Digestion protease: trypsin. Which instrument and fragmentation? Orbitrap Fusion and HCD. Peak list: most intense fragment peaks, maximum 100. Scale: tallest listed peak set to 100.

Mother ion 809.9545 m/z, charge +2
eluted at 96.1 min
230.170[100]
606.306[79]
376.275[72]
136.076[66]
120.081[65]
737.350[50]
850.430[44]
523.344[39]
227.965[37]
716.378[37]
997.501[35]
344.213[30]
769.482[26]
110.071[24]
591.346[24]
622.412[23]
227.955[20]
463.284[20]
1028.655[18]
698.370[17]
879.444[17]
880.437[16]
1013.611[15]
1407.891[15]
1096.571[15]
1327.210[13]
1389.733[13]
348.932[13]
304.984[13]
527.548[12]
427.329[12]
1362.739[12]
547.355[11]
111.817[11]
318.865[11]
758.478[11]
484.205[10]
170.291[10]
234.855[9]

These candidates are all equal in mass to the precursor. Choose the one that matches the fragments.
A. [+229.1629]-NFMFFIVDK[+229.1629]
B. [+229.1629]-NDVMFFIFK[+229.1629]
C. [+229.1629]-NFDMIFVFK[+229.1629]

Option: C; peptide: [+229.1629]-NFDMIFVFK[+229.1629]. The b and y ion matches total 2 for A, 4 for B and 11 for C.

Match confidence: 0.99
What each peak is: F immonium (120.081), cleaved tag (230.170), b1+ (344.213), y1+ (376.275), a2+ (463.284), y2+ (523.344), b3+ (606.306), y3+ (622.412), b4+ (737.350), y4+ (769.482), b5+ (850.430), b6+ (997.501), y6+ (1013.611), b7+ (1096.571)